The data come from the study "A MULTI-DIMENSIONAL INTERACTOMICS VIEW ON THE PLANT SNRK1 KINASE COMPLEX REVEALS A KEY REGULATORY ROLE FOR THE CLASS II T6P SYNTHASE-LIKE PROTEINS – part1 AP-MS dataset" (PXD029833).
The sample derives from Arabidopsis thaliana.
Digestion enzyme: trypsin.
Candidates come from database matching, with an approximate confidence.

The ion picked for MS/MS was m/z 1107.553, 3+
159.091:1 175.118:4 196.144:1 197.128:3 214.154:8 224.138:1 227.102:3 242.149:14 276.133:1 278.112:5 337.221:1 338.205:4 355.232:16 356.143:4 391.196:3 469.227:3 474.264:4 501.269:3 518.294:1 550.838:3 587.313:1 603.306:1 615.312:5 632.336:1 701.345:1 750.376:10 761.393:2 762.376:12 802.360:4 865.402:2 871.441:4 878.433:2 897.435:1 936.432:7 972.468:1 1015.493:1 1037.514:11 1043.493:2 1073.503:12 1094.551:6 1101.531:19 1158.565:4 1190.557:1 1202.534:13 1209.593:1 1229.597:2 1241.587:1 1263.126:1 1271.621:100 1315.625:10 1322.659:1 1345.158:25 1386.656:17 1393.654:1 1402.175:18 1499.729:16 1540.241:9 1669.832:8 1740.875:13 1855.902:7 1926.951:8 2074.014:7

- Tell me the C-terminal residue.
  R (arginine).

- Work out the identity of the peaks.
  175.118 y1; 474.264 y4; 603.306 y5; 750.376 y6; 865.402 y7; 936.432 y8; 1073.503 y9; 1202.534 y10; 1315.625 y11; 1386.656 y12; 1499.729 y13; 1669.832 y15; 1740.875 y16; 1855.902 y17; 1926.951 y18; 2074.014 y19; 1037.514 y19++; 1158.565 y21++; 1271.621 y23++; 1345.158 y24++; 1402.175 y25++; 1540.241 y27++; 242.149 b2; 355.232 b3; 518.294 b4; 632.336 b5; 1263.126 y23-NH3++; 1393.654 y25-NH3++; 224.138 b2-H2O; 337.221 b3-H2O; 338.205 b3-NH3; 501.269 b4-NH3; 615.312 b5-NH3; 761.393 b6-H2O; 762.376 b6-NH3; 1229.597 b10-H2O; 214.154 a2; 1101.531 precursor-H2O+++; 227.102 internal PE; 278.112 internal YN; 356.143 internal PEE; 391.196 internal IYN; 469.227 internal PEEL

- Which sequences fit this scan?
  QLIYNFPEELFADAGILAIEHADFEGIER (confidence 99%)

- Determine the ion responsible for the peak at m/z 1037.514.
  m/z 1037.514, ion y19++, the last 19 residues (FADAGILAIEHADFEGIER), charge 2+.